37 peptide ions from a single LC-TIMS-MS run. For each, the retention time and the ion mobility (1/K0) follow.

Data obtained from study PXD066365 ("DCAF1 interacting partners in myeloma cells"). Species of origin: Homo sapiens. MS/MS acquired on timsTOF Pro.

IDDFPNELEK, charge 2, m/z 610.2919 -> 1/K0 0.906, RT 65.8 min
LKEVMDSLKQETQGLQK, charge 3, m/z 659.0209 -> 1/K0 0.894, RT 64.6 min
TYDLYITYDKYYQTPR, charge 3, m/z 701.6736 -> 1/K0 0.936, RT 83.4 min
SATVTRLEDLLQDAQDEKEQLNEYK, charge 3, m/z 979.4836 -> 1/K0 1.033, RT 95.3 min
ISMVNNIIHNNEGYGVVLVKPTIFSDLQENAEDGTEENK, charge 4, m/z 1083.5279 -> 1/K0 1.035, RT 102.3 min
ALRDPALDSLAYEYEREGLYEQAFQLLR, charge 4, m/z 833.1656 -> 1/K0 1.047, RT 107.7 min
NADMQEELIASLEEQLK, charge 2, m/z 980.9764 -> 1/K0 1.151, RT 107.9 min
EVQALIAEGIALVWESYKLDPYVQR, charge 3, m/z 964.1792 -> 1/K0 1.185, RT 118.8 min
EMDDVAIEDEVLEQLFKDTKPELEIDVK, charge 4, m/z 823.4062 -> 1/K0 0.994, RT 112.6 min
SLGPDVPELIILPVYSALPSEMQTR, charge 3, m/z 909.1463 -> 1/K0 0.995, RT 114.4 min
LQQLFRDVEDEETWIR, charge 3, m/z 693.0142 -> 1/K0 0.846, RT 94.2 min
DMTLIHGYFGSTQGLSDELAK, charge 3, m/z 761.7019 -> 1/K0 0.928, RT 96.0 min
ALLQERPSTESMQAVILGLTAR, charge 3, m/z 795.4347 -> 1/K0 1.049, RT 100.1 min
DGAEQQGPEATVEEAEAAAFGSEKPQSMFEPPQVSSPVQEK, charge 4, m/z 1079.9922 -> 1/K0 1.134, RT 104.1 min
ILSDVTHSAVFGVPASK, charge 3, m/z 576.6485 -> 1/K0 0.814, RT 74.2 min
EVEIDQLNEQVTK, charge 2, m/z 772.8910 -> 1/K0 0.991, RT 65.5 min
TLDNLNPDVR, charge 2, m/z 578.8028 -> 1/K0 0.887, RT 54.3 min
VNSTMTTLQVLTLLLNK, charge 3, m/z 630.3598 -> 1/K0 0.887, RT 113.3 min
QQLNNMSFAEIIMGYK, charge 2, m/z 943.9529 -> 1/K0 1.124, RT 105.1 min
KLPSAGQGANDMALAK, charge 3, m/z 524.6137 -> 1/K0 0.791, RT 48.1 min
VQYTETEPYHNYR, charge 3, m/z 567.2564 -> 1/K0 0.846, RT 45.2 min
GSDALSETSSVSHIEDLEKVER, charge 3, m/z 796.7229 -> 1/K0 0.993, RT 75.3 min
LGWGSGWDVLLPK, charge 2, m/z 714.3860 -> 1/K0 1.006, RT 106.0 min
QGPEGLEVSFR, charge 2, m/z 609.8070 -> 1/K0 0.891, RT 68.5 min
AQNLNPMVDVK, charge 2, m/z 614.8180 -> 1/K0 0.928, RT 58.3 min
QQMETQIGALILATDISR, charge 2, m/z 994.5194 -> 1/K0 1.165, RT 103.4 min
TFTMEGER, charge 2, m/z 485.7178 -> 1/K0 0.848, RT 41.5 min
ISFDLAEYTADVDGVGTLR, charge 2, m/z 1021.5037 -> 1/K0 1.193, RT 104.7 min
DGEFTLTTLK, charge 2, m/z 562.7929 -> 1/K0 0.862, RT 76.5 min
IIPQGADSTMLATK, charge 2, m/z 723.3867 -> 1/K0 0.977, RT 62.0 min
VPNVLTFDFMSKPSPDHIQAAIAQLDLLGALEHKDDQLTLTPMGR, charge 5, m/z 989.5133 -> 1/K0 1.130, RT 112.0 min
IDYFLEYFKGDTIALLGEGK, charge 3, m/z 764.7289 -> 1/K0 0.934, RT 109.6 min
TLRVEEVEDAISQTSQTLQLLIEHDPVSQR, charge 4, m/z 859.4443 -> 1/K0 1.060, RT 113.6 min
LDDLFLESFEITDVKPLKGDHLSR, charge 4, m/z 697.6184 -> 1/K0 0.950, RT 98.8 min
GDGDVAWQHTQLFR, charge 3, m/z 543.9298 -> 1/K0 0.807, RT 71.2 min
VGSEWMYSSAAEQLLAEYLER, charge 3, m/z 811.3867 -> 1/K0 1.028, RT 114.1 min
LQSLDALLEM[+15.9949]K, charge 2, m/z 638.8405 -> 1/K0 0.948, RT 86.5 min